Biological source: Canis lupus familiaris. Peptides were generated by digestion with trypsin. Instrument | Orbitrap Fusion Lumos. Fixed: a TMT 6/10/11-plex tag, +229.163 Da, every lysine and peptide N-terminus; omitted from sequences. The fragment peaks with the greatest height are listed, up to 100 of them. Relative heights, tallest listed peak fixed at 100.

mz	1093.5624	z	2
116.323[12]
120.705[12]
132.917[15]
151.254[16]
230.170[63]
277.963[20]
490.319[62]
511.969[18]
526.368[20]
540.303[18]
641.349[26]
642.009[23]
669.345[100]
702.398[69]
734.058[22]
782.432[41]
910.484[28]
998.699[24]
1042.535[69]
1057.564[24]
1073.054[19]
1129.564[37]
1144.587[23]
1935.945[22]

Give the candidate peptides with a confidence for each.
YFEIQFSPGGEPDGGK - 99%

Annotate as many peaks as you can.
- b3+, 669.345
- y5+, 702.398
- y9+, 1042.535
- whole tag, 230.170
- y3+, 490.319
- b4+, 782.432
- y10+, 1129.564
- b5+, 910.484
- a3+, 641.349
- b6+, 1057.564
- b7+, 1144.587
- b2+, 540.303

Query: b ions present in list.
b2, b3, b4, b5, b6 and b7.

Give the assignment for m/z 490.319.
m/z 490.319 corresponds to y3+, i.e. the last 3 residues (GGK), charge 1+.

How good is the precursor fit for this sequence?
By calculation the m/z is 1093.5621, which means an error of +0.2 ppm.